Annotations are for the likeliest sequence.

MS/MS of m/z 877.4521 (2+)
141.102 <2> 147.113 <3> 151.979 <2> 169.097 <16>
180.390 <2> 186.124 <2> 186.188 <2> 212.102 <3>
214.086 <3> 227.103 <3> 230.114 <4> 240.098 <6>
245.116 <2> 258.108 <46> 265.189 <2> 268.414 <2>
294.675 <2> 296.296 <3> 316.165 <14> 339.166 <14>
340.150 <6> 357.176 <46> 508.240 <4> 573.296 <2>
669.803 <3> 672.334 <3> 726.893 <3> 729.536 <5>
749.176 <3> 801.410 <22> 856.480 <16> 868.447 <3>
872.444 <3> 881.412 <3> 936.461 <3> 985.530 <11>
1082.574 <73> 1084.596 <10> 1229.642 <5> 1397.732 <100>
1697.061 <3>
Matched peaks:
- y1 +K, 147.113
- y8, 856.480
- y9 +E, 985.530
- y10 +P, 1082.574
- y11 +F, 1229.642
- y13 +PA, 1397.732
- b2 +QE, 258.108
- b3 +V, 357.176
- b6 +PAF, 672.334
- b2-H2O, 240.098
- b3-H2O, 339.166
- b3-NH3, 340.150
- b5-NH3, 508.240
- b8-NH3, 881.412
- a2, 230.114
- parent-H2O^2, 868.447
- internal PA-CO, 141.102
- internal PA, 169.097
- internal PE, 227.103
- internal PAF, 316.165
Suggested sequence: QEVPAFPEPDVAVEVK, probable, 90%
Formula: C80H124N18O26 | Mass error: -2.1 ppm | From protein: Activating signal cointegrator 1 (Trip4, Q9QXN3) | Residues: 113-128 | Species: Mus musculus

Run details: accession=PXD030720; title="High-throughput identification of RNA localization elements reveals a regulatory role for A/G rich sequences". The sample material stems from Mus musculus. The sample: material: RNA pull-down eluate from differentiated neuronal cell lysate; extract: desthiobiotinylated RNA affinity purification. The enzyme used for digestion was trypsin. Spectrometer: Q Exactive HF. Multiply charged fragments may be listed at their singly charged m/z, since the data were charge-deconvoluted.